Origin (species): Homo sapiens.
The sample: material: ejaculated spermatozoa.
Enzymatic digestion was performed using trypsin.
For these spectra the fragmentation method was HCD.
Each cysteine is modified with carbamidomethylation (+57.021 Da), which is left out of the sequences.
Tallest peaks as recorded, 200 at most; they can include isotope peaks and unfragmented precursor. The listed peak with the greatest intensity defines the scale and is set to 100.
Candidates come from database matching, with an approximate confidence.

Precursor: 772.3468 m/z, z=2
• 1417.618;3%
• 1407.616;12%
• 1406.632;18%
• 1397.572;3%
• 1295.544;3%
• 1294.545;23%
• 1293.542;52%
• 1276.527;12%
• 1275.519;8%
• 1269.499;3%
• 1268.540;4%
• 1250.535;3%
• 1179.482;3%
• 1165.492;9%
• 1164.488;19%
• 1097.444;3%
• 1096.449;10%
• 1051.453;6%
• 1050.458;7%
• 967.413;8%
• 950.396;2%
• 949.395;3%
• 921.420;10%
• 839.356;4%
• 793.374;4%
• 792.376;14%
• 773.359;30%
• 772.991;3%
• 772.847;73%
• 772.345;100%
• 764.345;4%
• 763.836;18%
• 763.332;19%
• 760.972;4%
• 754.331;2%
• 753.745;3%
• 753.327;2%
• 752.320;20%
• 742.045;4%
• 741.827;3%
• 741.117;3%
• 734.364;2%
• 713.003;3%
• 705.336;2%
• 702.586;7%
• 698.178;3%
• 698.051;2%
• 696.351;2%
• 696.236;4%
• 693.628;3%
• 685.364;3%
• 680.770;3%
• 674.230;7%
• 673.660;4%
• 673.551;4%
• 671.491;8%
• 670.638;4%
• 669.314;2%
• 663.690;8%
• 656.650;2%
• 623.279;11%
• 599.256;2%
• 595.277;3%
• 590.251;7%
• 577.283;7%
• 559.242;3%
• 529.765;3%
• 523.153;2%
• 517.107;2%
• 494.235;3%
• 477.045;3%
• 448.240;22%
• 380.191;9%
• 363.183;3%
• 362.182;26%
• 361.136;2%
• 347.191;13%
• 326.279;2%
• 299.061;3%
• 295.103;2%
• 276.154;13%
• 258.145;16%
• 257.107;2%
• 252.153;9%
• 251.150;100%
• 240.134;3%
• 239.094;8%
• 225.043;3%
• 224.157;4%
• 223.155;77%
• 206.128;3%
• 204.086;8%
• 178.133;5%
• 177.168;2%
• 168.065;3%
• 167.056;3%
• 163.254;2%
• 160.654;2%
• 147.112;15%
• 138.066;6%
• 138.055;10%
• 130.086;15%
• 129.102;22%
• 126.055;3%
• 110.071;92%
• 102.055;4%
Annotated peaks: y1 (147.112) | y2 (276.154) | y3 (347.191) | y4 (448.240) | y5 (577.283) | y6 (705.336) | y7 (792.376) | y8 (921.420) | y9 (1050.458) | y10 (1164.488) | y11 (1293.542) | y12 (1406.632) | b2 (251.150) | b3 (380.191) | b4 (494.235) | b5 (623.279) | b6 (752.320) | b7 (839.356) | b8 (967.413) | b9 (1096.449) | b10^2 (599.256) | b11 (1268.540) | b12 (1397.572) | y1-18 (129.102) | y1-17 (130.086) | y2-18 (258.145) | y11-18 (1275.519) | y11-17 (1276.527) | b3-18 (362.182) | b8-18 (949.395) | b10-18 (1179.482) | b10-18^2 (590.251) | b11-18 (1250.535) | a2 (223.155) | precursor-18^2 (763.332) | precursor^2 (772.345) | immonium E (102.055) | immonium H (110.071) | a2 iso1 (224.157) | b2 iso1 (252.153) | b3-18 iso1 (363.183) | b6 iso1 (753.327) | precursor-18^2 iso1 (763.836) | precursor-18^2 iso2 (764.345) | precursor^2 iso1 (772.847) | y7 iso1 (793.374) | b8-18 iso1 (950.396) | y9 iso1 (1051.453) | b9 iso1 (1097.444) | y10 iso1 (1165.492) | y11 iso1 (1294.545) | y11 iso2 (1295.544)
Putative IDs:
- HLENEESQETAEK | 99%
Calculated monoisotopic mass: 1542.6798 Da
Explained intensity: 80%
From protein: Protein FAM170A (FAM170A, A1A519)
Residues whose order the peaks leave open: none